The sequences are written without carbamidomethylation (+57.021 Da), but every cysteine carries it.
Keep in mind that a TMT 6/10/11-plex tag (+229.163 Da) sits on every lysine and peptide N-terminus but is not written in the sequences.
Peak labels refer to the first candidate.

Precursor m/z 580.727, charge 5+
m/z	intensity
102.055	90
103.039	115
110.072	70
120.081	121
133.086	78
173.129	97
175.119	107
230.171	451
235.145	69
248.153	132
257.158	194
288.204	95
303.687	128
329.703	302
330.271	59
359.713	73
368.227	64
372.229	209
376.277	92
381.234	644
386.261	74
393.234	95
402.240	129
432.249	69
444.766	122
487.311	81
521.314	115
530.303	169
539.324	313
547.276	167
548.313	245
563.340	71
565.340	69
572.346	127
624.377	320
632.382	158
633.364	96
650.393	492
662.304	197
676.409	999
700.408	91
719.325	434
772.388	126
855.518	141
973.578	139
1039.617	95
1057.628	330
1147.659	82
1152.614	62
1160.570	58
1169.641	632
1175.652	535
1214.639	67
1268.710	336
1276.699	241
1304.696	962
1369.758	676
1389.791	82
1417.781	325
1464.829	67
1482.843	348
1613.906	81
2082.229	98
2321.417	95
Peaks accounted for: y1 175.119; y4 855.518; y7 1169.641; y8 1268.710; y9 1369.758; y10 1482.843; y13 2082.229; b2 432.249; b3 547.276; b4 662.304; b5 719.325; b7 1175.652; b8 1304.696; b9 1417.781; y7-NH3 1152.614; y10-H2O 1464.829; b11-H2O 1613.906; a7 1147.659; a8 1276.699; a9 1389.791; immonium E 102.055; immonium H 110.072; tag ion 230.171
Peptide call: AMDDGVKELLTVGQEHWKR - confident
Calculated mass: 2898.5994 Da | Matched intensity: 47% | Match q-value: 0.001 | Protein match: Sorting nexin-9 (SNX9, Q9Y5X1) | Taxon: Homo sapiens | Order not shown by the fragments: A1-M2, G13-E15, H16-K18

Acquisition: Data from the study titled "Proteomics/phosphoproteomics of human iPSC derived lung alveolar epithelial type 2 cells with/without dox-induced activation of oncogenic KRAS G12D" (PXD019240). This one is from Homo sapiens. Sample conditions: strain: iPSC line with NKX2-1 GFP and SFTPC tdTomato reporters; material: iPSC-derived alveolar epithelial type 2 cells; genotype: doxycycline-inducible KRAS G12D in AAVS1; extract: whole proteome; tmt mix: doxycycline vs vehicle. Digestion enzyme: trypsin. Instrument: Q Exactive HF-X. Processing: isotope clusters collapsed and converted to charge 1; other peaks left as measured.